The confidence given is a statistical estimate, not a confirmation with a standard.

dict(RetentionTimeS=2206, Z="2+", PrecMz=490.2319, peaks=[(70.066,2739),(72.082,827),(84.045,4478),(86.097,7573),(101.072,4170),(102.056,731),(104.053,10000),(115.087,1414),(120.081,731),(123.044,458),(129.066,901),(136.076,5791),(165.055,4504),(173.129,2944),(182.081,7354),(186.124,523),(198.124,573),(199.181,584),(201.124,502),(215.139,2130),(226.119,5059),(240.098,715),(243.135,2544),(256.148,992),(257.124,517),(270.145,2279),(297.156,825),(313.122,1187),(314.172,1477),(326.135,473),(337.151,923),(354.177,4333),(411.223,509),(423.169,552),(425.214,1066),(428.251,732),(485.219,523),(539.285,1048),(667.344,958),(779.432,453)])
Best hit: LEAPQQMY (prob. 0.99)
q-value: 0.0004; Neutral mass: 978.449 Da; Stretches of unproven order: L1-E2
Ions assigned: {"70.066": "immonium P", "84.045": "immonium E-H2O", "86.097": "immonium L/I", "101.072": "immonium Q", "102.056": "immonium E", "104.053": "immonium M", "136.076": "immonium Y", "182.081": "y1", "198.124": "internal PQ-CO", "215.139": "a2", "226.119": "internal PQ", "243.135": "b2", "257.124": "internal QQ", "297.156": "internal APQ", "313.122": "y2", "314.172": "b3", "354.177": "internal PQQ", "411.223": "b4", "423.169": "y3-H2O", "425.214": "internal APQQ", "485.219": "internal PQQM", "539.285": "b5", "667.344": "b6"}

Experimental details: enzyme=trypsin. The spectra were recorded with HCD fragmentation.